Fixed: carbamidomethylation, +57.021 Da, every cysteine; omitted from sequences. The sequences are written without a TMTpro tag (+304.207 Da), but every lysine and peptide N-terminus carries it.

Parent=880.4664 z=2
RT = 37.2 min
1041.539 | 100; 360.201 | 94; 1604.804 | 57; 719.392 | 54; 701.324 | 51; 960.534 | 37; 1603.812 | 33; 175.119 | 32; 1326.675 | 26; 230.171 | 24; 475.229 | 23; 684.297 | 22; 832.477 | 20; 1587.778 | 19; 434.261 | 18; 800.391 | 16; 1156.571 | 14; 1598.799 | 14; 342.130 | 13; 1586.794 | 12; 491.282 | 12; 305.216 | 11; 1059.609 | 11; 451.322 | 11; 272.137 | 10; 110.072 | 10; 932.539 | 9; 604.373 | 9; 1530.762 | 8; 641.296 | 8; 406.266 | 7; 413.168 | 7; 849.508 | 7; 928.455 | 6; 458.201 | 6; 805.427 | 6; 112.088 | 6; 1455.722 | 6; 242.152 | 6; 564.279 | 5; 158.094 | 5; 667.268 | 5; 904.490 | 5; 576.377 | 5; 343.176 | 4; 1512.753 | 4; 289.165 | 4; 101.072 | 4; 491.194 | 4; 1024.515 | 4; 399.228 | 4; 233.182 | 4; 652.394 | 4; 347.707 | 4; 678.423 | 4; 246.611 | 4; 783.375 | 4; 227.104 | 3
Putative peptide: EGLDLQVPEDANR (very high, 99%)
Modified residues: only the fixed ones
Precursor mass error: +6.2 ppm
Intensity explained: 72%
Cleavages seen: 11 of 12
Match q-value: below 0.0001
From protein: Calsyntenin-1 (Clstn1, Q9EPL2)
Organism: Mus musculus
Precursor neutral mass: 1758.918 Da
Annotated peaks:
1041.539 | 100 "y9"; 360.201 | 94 "y3"; 1604.804 | 57 "n/a"; 719.392 | 54 "b4"; 701.324 | 51 "y6"; 960.534 | 37 "b6"; 1603.812 | 33 "n/a"; 175.119 | 32 "y1"; 1326.675 | 26 "y12"; 230.171 | 24 "n/a"; 475.229 | 23 "y4"; 684.297 | 22 "y6-NH3"; 832.477 | 20 "b5"; 1587.778 | 19 "n/a"; 434.261 | 18 "b1"; 800.391 | 16 "y7"; 1156.571 | 14 "y10"; 1598.799 | 14 "n/a"; 342.130 | 13 "internal PED"; 1586.794 | 12 "n/a"; 491.282 | 12 "b2"; 305.216 | 11 "tag ion"; 1059.609 | 11 "b7"; 451.322 | 11 "n/a"; 272.137 | 10 "y2-NH3"; 110.072 | 10 "n/a"; 932.539 | 9 "a6"; 604.373 | 9 "b3"; 1530.762 | 8 "n/a"; 641.296 | 8 "n/a"; 406.266 | 7 "a1"; 413.168 | 7 "internal PEDA"; 849.508 | 7 "n/a"; 928.455 | 6 "y8"; 458.201 | 6 "y4-NH3"; 805.427 | 6 "n/a"; 112.088 | 6 "imm(R-NH3)"; 1455.722 | 6 "n/a"; 242.152 | 6 "internal LQ"; 564.279 | 5 "n/a"; 158.094 | 5 "y1-NH3"; 667.268 | 5 "n/a"; 904.490 | 5 "n/a"; 576.377 | 5 "a3"; 343.176 | 4 "y3-NH3"; 1512.753 | 4 "n/a"; 289.165 | 4 "y2"; 101.072 | 4 "imm(Q)"; 491.194 | 4 "n/a"; 1024.515 | 4 "y9-NH3"; 399.228 | 4 "internal GLDL"; 233.182 | 4 "n/a"; 652.394 | 4 "n/a"; 347.707 | 4 "n/a"; 678.423 | 4 "n/a"; 246.611 | 4 "n/a"; 783.375 | 4 "y7-NH3"; 227.104 | 3 "internal PE"

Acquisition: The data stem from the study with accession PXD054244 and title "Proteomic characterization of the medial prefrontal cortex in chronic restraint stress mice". Organism: Mus musculus. The proteins underwent trypsin digestion. Spectra were acquired on Orbitrap Fusion Lumos.